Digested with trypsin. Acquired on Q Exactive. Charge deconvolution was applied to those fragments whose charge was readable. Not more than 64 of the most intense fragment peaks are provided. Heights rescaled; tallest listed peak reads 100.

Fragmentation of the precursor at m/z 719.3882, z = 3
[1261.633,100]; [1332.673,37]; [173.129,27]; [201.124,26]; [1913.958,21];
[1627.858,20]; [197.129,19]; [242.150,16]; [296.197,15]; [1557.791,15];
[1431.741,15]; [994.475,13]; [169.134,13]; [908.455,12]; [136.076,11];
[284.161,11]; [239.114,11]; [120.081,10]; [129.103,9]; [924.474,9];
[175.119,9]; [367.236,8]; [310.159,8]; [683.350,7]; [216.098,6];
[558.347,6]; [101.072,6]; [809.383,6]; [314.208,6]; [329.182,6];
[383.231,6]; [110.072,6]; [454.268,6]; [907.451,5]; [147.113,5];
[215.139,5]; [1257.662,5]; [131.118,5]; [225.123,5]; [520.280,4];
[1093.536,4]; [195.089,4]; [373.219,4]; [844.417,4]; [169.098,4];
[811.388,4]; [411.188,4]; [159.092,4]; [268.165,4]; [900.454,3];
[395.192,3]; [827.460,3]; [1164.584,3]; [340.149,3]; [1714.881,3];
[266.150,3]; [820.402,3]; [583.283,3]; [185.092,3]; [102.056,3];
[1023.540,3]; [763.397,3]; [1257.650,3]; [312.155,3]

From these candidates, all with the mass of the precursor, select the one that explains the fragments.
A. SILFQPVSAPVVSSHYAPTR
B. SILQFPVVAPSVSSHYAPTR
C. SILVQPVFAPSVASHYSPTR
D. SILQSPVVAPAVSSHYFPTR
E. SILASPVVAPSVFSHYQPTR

D, sequence SILQSPVVAPAVSSHYFPTR. Matched fragment ions of the b and y series: 4 for A, 5 for B, 4 for C, 15 for D and 4 for E.

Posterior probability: 99%
Peak identities:
imm. Q: 101.072
imm. H: 110.072
imm. F: 120.081
imm. Y: 136.076
internal AP: 169.098
internal PV-CO: 169.134
a2: 173.129
y1: 175.119
internal SP: 185.092
internal PV: 197.129
b2: 201.124
internal QS: 216.098
internal LQ: 242.150
internal SPV-H2O: 266.150
internal VAP: 268.165
internal SPV: 284.161
b3-H2O: 296.197
b3: 314.208
internal LQS: 329.182
internal PVVA: 367.236
y3: 373.219
internal SPVV: 383.231
y5: 683.350
y6: 820.402
y7: 907.451
y8: 994.475
y9: 1093.536
y10: 1164.584
y11: 1261.633
y12: 1332.673
y13: 1431.741
y15: 1627.858
y16: 1714.881